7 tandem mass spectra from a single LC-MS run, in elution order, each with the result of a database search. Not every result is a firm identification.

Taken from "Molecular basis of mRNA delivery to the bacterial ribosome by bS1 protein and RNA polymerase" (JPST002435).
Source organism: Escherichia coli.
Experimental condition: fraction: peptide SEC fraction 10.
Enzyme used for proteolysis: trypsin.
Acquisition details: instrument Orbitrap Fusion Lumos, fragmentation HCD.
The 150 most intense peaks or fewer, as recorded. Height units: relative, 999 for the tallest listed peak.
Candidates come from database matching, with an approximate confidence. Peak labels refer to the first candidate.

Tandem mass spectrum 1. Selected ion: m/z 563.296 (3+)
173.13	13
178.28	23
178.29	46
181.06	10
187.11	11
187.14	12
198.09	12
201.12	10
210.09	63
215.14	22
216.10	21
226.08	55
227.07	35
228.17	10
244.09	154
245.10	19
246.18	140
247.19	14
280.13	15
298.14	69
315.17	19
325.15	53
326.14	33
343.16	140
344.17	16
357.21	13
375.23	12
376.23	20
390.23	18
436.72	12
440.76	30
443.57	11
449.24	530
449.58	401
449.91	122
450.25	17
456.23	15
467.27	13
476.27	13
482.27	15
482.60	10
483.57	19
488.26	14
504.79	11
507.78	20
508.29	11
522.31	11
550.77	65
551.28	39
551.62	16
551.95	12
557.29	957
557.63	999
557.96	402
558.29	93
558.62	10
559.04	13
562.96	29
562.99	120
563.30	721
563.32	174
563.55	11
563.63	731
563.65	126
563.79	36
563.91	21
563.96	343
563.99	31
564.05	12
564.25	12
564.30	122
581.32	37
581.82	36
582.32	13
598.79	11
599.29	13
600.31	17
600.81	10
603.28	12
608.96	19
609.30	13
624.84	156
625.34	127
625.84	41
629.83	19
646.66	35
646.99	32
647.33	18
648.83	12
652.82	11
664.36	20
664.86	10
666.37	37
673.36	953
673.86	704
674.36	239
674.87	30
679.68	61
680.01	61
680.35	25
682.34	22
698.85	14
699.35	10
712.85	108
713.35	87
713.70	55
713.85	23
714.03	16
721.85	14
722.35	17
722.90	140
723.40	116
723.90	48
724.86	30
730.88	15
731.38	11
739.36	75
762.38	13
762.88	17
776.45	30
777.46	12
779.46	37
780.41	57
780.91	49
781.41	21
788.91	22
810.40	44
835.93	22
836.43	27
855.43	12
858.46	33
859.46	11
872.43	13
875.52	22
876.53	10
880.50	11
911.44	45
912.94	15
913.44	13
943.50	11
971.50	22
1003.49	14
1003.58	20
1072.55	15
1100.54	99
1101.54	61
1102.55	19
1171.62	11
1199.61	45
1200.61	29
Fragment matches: no ion series assigned
Best hit: no confident match

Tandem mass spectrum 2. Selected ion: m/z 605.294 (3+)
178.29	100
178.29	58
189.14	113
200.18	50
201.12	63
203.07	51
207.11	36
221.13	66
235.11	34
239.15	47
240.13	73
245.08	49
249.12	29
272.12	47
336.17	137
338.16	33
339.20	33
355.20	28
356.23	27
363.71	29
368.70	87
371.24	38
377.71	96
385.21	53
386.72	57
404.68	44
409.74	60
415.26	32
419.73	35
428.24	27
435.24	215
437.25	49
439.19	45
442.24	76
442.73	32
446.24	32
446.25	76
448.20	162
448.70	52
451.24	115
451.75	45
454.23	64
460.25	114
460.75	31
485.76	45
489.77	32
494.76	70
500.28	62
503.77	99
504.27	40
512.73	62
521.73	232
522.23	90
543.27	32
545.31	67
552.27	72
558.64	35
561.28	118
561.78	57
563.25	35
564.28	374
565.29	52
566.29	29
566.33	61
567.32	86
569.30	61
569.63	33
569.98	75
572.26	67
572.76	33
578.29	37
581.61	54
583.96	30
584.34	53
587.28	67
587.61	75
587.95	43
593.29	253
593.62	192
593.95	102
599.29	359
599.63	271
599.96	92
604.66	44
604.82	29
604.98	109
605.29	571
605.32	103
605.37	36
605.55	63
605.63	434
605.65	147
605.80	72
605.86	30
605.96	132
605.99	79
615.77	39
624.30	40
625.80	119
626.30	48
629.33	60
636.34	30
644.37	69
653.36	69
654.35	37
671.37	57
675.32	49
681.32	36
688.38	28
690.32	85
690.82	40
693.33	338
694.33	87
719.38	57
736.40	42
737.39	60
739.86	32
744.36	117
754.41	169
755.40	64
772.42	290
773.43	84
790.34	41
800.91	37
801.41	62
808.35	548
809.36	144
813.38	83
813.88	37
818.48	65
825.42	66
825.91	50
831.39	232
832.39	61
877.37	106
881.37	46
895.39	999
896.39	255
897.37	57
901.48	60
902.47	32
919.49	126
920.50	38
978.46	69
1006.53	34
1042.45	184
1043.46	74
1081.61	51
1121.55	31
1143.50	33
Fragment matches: 895.39 y7, 605.29 prec^3+, 808.35 y6, 564.28 y4, 599.29 prec-18^3+, 693.33 y5, 772.42 b7, 599.63 prec-18^3+ 13C, 896.39 y7 13C, 521.73 y8^2+, 831.39 y7-64, 435.24 y3, 1042.45 y8, 754.41 b7-18, 448.20 y7^2+, 809.36 y6 13C, 336.17 y2, 919.49 b8, 625.80 b11^2+, 561.28 b10^2+, 744.36 y6-64, 451.24 b8-18^2+, 460.25 b8^2+, 189.14 y1, 877.37 y7-18, 503.77 b9^2+, 377.71 b7-18^2+, 599.96 prec-18^3+ 13C2, 522.23 y8^2+ 13C, 694.33 y5 13C, 567.32 b5-17, 690.32 b12^2+, 773.43 b7 13C, 813.38 b14^2+, 1043.46 y8 13C, 240.13 b2-17, 552.27 b10-18^2+, 494.76 b9-18^2+, 653.36 b6-18, 978.46 y8-64, 572.26 y9^2+, 221.13 internal TF-28, 454.23 b4-17, 755.40 b7-17, 201.12 internal LS, 500.28 y4-64, 512.73 y8-18^2+, 566.33 b5-18, 832.39 y7-64 13C, 629.33 y5-64, 901.48 b8-18, 386.72 b7^2+, 561.78 b10^2+ 13C, 671.37 b6, 584.34 b5, 565.29 y4 13C, 448.70 y7^2+ 13C, 203.07 internal SD, 245.08 internal DE, 675.32 y5-18, 626.30 b11^2+ 13C, 239.15 b2-18, 451.75 b8-18^2+ 13C, 439.19 y7-18^2+, 404.68 y6^2+, 790.34 y6-18, 690.82 b12^2+ 13C, 504.27 b9^2+ 13C, 615.77 y10^2+, 920.50 b8 13C, 371.24 y3-64, 654.35 b6-17, 813.88 b14^2+ 13C, 207.11 internal FS-28, 681.32 b12-18^2+, 563.25 y9-18^2+, 235.11 internal FS, 1006.53 b9, 1143.50 y9, 338.16 y5-18^2+, 339.20 b3-17, 572.76 y9^2+ 13C, 739.86 b13^2+, 902.47 b8-17, 460.75 b8^2+ 13C, 1121.55 b10, 583.96 prec-64^3+, 566.29 y4 13C2, 249.12 internal TF, 356.23 b3
Best hit: QKVDLSTFSDEEVM(ox)R(me)
Estimated probability: 90%

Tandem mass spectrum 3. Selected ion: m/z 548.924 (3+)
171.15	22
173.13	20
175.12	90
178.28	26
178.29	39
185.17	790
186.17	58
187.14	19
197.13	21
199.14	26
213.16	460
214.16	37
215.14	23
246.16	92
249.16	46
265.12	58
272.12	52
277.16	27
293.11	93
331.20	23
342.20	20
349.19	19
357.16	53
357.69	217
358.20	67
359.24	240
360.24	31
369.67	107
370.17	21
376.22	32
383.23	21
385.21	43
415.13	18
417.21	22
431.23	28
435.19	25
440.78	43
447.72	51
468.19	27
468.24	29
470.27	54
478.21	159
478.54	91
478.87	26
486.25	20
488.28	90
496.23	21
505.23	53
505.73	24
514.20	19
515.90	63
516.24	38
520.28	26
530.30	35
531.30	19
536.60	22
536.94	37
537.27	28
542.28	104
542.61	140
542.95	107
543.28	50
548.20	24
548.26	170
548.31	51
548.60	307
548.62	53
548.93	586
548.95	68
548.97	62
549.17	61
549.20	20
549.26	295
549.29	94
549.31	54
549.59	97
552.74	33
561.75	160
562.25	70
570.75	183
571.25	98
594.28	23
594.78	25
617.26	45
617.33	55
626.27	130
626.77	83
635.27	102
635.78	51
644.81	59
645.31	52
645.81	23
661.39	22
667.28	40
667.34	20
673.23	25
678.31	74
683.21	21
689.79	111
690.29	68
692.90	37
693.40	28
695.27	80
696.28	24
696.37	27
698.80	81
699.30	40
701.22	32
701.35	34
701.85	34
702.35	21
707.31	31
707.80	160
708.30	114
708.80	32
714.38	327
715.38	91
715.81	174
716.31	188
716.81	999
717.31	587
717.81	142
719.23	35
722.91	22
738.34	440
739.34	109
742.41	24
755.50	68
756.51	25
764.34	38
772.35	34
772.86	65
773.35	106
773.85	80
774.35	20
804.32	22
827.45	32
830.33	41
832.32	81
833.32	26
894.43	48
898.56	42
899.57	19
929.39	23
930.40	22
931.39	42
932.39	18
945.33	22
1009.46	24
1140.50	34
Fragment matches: no ion series assigned
Best hit: unassigned

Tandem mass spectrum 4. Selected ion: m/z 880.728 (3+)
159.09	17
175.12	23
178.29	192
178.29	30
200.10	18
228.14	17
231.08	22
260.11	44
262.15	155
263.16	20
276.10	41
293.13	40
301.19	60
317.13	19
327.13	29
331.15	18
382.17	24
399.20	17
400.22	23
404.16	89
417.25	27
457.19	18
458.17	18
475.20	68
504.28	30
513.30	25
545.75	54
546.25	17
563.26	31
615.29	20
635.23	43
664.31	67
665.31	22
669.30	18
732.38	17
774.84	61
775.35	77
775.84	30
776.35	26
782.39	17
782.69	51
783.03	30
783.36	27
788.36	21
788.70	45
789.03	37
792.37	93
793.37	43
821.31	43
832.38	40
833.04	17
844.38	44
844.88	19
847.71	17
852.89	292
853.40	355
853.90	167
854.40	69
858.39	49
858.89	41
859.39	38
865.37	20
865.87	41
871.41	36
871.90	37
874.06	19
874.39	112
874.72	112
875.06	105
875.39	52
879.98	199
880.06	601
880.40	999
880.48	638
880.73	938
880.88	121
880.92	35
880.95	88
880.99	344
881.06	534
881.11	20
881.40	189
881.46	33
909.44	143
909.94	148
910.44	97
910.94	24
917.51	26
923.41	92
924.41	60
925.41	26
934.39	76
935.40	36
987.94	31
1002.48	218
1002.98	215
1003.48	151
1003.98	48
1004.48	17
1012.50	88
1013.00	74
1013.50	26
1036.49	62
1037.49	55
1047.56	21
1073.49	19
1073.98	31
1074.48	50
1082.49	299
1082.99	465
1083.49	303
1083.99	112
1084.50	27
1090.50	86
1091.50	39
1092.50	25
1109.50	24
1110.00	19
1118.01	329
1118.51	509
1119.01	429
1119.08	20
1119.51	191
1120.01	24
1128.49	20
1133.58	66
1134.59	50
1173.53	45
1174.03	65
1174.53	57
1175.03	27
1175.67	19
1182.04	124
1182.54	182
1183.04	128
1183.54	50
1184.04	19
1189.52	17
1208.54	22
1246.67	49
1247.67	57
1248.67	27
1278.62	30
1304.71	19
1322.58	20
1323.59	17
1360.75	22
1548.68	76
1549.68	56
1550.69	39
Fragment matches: 880.40 prec^3+ 13C, 880.73 prec^3+ 13C2, 880.06 prec^3+, 1118.51 y18^2+ 13C, 1082.99 y17^2+ 13C, 1119.01 y18^2+ 13C2, 853.40 y14^2+ 13C, 1118.01 y18^2+, 1083.49 y17^2+ 13C2, 1082.49 y17^2+, 852.89 y14^2+, 1002.48 y16^2+, 1002.98 y16^2+ 13C, 1119.51 y18^2+ 13C3, 1182.54 y19^2+ 13C, 853.90 y14^2+ 13C2, 262.15 y2, 1003.48 y16^2+ 13C2, 909.94 y15^2+ 13C, 909.44 y15^2+, 1183.04 y19^2+ 13C2, 1182.04 y19^2+, 1083.99 y17^2+ 13C3, 874.39 prec-17^3+, 874.72 prec-17^3+ 13C, 875.06 prec-17^3+ 13C2, 910.44 y15^2+ 13C2, 792.37 y6, 923.41 y7, 404.16 b4, 1090.50 b9, 775.35 y6-17, 934.39 b8, 1548.68 y13, 854.40 y14^2+ 13C3, 475.20 b5, 664.31 y5, 1174.03 y19-17^2+ 13C, 1036.49 y8, 774.84 y13^2+, 924.41 y7 13C, 1174.53 y19-17^2+ 13C2, 1549.68 y13 13C, 1037.49 y8 13C, 545.75 b9^2+, 875.39 prec-17^3+ 13C3, 1183.54 y19^2+ 13C3, 1074.48 y17-17^2+ 13C, 858.39 b15^2+, 1003.98 y16^2+ 13C3, 1173.53 y19-17^2+, 788.70 y19^3+ 13C, 844.38 y14-17^2+, 260.11 internal MQ, 821.31 b7, 635.23 b6, 793.37 y6 13C, 276.10 b3, 858.89 b15^2+ 13C, 1550.69 y13 13C2, 1091.50 b9 13C, 859.39 b15^2+ 13C2, 789.03 y19^3+ 13C2, 935.40 b8 13C, 987.94 b17^2+, 1073.98 y17-17^2+, 563.26 y4, 1175.03 y19-17^2+ 13C3, 925.41 y7 13C2, 776.35 y6-17 13C, 1092.50 b9 13C2, 910.94 y15^2+ 13C3, 1109.50 y18-17^2+, 175.12 y1, 1208.54 y10, 665.31 y5 13C, 788.36 y19^3+, 263.16 y2 13C, 1322.58 y11, 874.06 prec-18^3+, 317.13 internal GMQ, 1110.00 y18-17^2+ 13C, 844.88 y14-17^2+ 13C, 458.17 b5-17, 200.10 internal QA, 457.19 b5-18, 331.15 internal MQA, 1323.59 y11 13C, 546.25 b9^2+ 13C, 159.09 imm(W)
Best hit: SGMQAC(cam)WIRPENGDLMQTWDSR via the M+2 peak
Estimated probability: 99%

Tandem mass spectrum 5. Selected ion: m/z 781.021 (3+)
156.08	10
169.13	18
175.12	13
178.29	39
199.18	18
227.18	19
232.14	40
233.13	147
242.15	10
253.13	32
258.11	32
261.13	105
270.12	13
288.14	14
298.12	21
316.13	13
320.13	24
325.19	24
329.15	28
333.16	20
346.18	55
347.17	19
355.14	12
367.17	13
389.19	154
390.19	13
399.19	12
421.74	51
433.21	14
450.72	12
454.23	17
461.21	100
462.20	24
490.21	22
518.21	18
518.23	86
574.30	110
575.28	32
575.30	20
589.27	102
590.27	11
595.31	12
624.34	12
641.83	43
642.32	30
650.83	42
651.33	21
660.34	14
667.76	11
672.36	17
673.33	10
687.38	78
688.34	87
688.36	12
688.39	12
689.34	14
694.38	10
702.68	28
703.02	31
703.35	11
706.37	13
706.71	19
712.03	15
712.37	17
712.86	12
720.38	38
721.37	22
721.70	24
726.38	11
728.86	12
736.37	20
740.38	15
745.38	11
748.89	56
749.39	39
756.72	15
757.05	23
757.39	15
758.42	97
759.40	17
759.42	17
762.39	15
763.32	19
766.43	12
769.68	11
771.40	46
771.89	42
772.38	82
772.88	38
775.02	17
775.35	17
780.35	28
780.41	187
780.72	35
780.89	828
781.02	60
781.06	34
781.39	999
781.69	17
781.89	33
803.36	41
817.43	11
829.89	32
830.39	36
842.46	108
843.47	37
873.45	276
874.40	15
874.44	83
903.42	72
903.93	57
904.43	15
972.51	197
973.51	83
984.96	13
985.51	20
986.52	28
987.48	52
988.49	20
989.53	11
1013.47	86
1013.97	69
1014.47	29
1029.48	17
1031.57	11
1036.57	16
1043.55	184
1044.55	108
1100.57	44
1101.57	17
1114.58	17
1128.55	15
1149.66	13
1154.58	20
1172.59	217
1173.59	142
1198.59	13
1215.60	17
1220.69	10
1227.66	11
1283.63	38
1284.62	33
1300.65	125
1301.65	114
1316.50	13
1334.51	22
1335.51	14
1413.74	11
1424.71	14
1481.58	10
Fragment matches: 1172.59 y10-18, 972.51 y8-17, 1173.59 y10-18 13C, 842.46 y7, 1013.47 y17^2+, 973.51 y8-17 13C, 903.42 y15^2+, 1013.97 y17^2+ 13C, 781.02 prec^3+, 903.93 y15^2+ 13C, 421.74 y7^2+, 843.47 y7 13C, 830.39 y14^2+ 13C, 829.89 y14^2+, 1014.47 y17^2+ 13C2, 1334.51 b11-18, 298.12 b2-18, 518.21 b4-18, 775.02 prec-18^3+, 775.35 prec-18^3+ 13C, 904.43 y15^2+ 13C2, 288.14 a2, 1335.51 b11-18 13C, 316.13 b2, 984.96 y16^2+, 728.86 y12^2+, 355.14 b3-18, 989.53 y8, 667.76 b11-18^2+, 1481.58 b12-18
Best hit: EWGYFSDHENSFPQELLDK
Estimated probability: 90%

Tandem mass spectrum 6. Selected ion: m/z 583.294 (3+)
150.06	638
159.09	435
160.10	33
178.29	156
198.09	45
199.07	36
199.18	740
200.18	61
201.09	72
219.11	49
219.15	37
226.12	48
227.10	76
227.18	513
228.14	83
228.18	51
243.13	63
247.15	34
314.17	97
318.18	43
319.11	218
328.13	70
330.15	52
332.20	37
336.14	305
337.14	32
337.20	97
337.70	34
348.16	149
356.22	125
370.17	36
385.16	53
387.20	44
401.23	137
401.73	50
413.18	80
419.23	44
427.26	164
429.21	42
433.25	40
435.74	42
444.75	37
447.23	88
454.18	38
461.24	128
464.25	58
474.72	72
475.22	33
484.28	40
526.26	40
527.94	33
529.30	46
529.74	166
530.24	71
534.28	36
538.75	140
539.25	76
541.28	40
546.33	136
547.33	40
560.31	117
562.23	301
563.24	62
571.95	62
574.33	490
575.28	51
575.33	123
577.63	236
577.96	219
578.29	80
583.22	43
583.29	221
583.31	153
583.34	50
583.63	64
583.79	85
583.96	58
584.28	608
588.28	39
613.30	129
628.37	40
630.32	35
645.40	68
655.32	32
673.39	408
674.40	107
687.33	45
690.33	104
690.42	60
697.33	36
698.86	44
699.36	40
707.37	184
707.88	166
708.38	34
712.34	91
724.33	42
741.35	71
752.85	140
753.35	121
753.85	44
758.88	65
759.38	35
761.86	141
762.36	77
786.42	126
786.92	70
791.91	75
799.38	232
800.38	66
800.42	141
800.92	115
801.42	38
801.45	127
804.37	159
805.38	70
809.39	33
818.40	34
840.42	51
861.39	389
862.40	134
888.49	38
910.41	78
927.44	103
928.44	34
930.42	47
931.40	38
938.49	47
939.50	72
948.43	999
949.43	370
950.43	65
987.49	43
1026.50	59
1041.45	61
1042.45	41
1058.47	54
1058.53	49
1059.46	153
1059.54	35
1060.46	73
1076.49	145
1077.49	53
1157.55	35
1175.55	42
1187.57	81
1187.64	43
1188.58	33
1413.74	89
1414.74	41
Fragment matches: no ion series assigned
Best hit: unidentified

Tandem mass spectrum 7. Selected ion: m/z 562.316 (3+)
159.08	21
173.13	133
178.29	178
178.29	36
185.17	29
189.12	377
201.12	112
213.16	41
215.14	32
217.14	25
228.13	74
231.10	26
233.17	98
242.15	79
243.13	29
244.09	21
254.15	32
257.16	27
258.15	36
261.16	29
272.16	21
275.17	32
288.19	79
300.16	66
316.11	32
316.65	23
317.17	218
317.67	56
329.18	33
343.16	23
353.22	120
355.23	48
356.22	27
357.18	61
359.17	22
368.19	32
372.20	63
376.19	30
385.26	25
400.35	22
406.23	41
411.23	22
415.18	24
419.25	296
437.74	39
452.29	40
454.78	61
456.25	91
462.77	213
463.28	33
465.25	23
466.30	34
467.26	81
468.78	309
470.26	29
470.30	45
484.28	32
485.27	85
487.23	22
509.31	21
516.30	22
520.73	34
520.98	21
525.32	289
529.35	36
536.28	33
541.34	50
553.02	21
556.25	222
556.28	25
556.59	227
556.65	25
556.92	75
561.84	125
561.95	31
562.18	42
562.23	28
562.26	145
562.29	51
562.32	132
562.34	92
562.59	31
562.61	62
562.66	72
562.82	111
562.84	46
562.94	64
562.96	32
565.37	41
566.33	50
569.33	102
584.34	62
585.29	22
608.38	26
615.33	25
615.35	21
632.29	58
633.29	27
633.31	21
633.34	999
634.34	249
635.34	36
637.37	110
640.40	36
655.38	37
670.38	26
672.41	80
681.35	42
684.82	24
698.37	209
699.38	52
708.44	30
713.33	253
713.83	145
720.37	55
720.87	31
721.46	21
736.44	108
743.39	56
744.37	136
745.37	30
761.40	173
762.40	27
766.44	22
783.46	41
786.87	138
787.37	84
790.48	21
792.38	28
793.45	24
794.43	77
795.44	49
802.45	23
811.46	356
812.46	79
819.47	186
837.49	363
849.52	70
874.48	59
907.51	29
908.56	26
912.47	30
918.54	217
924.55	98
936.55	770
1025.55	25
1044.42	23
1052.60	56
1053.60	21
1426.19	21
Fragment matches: 633.34 y5, 811.46 b7, 634.34 y5 13C, 317.17 y5^2+, 698.37 b6, 761.40 y6, 744.37 y6-17, 569.33 b5, 924.55 b8, 456.25 b4, 812.46 b7 13C, 794.43 b7-17, 228.13 b2, 357.18 b3, 874.48 y7, 1052.60 b9, 317.67 y5^2+ 13C, 699.38 b6 13C, 541.34 a5, 795.44 b7-17 13C, 355.23 internal LLQ, 681.35 b6-17, 783.46 a7, 452.29 internal LLQP, 437.74 y7^2+, 258.15 y2-17, 635.34 y5 13C2, 536.28 y4, 329.18 a3, 275.17 y2, 484.28 internal ELLQ, 745.37 y6-17 13C, 907.51 b8-17, 762.40 y6 13C, 257.16 y2-18, 356.22 internal IEL, 670.38 a6, 793.45 b7-18, 343.16 internal NEV, 465.25 y3, 487.23 internal QPAW(kyn), 359.17 internal PAW(kyn), 615.35 y10^2+, 1053.60 b9 13C
Best hit: LNEVIELLQPAW(kyn)QK
Estimated probability: 90%